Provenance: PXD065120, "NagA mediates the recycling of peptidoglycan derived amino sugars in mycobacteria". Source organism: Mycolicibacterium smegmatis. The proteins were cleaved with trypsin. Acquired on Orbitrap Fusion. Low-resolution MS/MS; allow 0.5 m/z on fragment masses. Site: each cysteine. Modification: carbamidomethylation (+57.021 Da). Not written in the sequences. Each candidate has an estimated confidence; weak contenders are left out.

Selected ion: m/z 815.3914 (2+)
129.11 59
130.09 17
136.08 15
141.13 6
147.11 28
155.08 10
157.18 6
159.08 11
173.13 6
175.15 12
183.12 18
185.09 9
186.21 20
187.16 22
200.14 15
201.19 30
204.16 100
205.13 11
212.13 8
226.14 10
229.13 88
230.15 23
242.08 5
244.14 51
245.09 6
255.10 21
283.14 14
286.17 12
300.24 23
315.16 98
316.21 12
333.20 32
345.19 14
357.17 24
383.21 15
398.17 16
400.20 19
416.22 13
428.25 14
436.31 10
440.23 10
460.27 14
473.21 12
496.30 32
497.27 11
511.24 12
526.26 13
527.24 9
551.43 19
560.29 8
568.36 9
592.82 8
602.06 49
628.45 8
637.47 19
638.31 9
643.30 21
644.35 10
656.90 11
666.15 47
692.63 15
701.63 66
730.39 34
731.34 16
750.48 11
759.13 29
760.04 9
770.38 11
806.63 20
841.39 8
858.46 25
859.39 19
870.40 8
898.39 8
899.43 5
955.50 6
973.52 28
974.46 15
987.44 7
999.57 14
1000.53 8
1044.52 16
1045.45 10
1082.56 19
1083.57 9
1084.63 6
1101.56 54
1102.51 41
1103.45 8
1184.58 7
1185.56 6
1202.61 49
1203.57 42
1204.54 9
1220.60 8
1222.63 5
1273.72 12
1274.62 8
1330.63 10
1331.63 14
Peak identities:
* 147.11 = y1
* 204.16 = y2
* 333.20 = y3
* 496.30 = y4
* 643.30 = y5
* 730.39 = y6
* 858.46 = y7
* 973.52 = y8
* 1044.52 = y9
* 1101.56 = y10
* 551.43 = y10++
* 1202.61 = y11
* 602.06 = y11++
* 1273.72 = y12
* 637.47 = y12++
* 1330.63 = y13
* 666.15 = y13++
* 701.63 = y14++
* 229.13 = b2
* 300.24 = b3
* 357.17 = b4
* 428.25 = b5
* 987.44 = b11
* 129.11 = y1-H2O
* 186.21 = y2-H2O
* 187.16 = y2-NH3
* 315.16 = y3-H2O
* 841.39 = y7-NH3
* 955.50 = y8-H2O
* 1184.58 = y11-H2O
* 592.82 = y11-H2O++
* 628.45 = y12-H2O++
* 212.13 = b2-NH3
* 511.24 = b6-H2O
* 568.36 = b7-H2O
* 201.19 = a2
* 400.20 = a5
* 806.63 = parent-H2O++
* 136.08 = immonium Y
* 497.27 = y4 M+1
* 644.35 = y5 M+1
* 731.34 = y6 M+1
* 974.46 = y8 M+1
* 1045.45 = y9 M+1
* 1102.51 = y10 M+1
* 1203.57 = y11 M+1
* 1274.62 = y12 M+1
Best candidate: LDAGATGADKSFYEGK [99%]
Chemical formula: C71H108N18O26 | Error: +0.0 ppm | Backbone bonds with an ion: 14 of 15 | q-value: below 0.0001 | Protein match: Broad-specificity linear acyl-CoA dehydrogenase FadE5 (fadE5, Q3L887) | Organism: Mycolicibacterium smegmatis | Observed mass: 1628.768 Da | Order taken from the database: L1-D2